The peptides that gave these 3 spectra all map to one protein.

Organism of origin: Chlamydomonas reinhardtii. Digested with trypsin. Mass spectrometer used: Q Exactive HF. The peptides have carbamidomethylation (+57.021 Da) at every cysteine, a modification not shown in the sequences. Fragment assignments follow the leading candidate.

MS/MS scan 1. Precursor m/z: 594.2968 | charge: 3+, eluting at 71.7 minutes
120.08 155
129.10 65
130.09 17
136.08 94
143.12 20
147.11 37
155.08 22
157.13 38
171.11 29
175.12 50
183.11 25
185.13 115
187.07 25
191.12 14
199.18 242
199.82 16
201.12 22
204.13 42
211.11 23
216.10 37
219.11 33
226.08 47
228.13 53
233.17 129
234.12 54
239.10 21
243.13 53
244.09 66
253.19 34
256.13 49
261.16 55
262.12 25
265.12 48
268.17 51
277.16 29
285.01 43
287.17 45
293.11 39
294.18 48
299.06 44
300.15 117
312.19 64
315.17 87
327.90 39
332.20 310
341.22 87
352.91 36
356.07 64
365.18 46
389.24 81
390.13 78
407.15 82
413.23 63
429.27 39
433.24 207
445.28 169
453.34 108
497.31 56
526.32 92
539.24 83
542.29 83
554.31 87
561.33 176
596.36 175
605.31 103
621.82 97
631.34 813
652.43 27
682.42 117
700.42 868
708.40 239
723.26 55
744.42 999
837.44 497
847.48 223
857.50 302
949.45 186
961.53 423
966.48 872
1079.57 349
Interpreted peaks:
- 966.48: y8
- 837.44: y7
- 1079.57: y9
- 708.40: y6
- 433.24: y4
- 561.33: y5
- 120.08: imm(F)
- 621.82: y10++
- 136.08: imm(Y)
- 539.24: b5
- 407.15: internal NEY
- 129.10: y1-H2O
- 268.17: a3
- 147.11: y1
- 155.08: a2
- 201.12: y2-NH3
- 130.09: y1-NH3
Assignment: (pyro)-QAINEYLEEFKSQAK
Match confidence: 0.99

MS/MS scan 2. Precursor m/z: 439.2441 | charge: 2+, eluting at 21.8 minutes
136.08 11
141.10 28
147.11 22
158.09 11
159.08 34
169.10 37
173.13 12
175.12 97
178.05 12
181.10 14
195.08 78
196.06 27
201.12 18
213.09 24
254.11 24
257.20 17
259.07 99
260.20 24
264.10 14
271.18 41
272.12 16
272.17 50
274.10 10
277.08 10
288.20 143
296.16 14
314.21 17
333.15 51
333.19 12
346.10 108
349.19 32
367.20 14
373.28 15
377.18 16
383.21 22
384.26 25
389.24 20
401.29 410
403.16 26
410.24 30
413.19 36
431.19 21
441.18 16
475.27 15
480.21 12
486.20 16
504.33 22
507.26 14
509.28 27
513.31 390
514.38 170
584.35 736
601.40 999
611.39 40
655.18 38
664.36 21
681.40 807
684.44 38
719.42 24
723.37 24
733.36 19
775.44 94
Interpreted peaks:
- 601.40: y5
- 401.29: y3
- 288.20: y2
- 346.10: b3-H2O
- 259.07: b2-H2O
- 175.12: y1
- 271.18: y2-NH3
- 684.44: y6-CH4SO
- 384.26: y3-NH3
- 213.09: b2-CH4SO
- 201.12: internal SL
- 314.21: internal SLL
- 173.13: internal SL-CO
- 158.09: y1-NH3
- 277.08: b2
Assignment: EM(ox)SLLLR
Match confidence: 0.99

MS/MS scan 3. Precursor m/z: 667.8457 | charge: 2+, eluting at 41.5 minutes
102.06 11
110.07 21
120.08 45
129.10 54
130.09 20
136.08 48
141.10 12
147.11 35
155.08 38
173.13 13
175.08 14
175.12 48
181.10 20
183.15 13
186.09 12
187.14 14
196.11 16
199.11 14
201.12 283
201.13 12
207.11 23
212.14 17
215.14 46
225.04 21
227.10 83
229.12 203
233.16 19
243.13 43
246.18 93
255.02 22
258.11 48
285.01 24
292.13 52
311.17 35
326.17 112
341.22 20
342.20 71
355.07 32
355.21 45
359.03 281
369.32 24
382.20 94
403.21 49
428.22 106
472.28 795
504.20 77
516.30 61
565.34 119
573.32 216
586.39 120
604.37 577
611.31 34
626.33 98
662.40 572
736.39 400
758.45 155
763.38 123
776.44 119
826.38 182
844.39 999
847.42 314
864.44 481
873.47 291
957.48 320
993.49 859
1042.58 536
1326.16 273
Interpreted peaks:
- 993.49: y8
- 472.28: y4
- 864.44: y7
- 736.39: y6
- 847.42: y7-NH3
- 201.12: a2
- 573.32: y5
- 229.12: b2
- 326.17: internal PEV
- 246.18: y2
- 342.20: b3
- 129.10: y1-H2O
- 136.08: imm(Y)
- 147.11: y1
- 130.09: y1-NH3
- 102.06: imm(E)
Assignment: DLIEQYTPEVK
Match confidence: 0.99

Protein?
ATP synthase subunit alpha, chloroplastic (atpA, P26526).

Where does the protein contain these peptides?
DLIEQYTPEVK (15-25), EMSLLLR (273-279), QAINEYLEEFKSQAK (492-506).

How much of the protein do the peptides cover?
Sequence coverage is 6% (33 of 508 residues).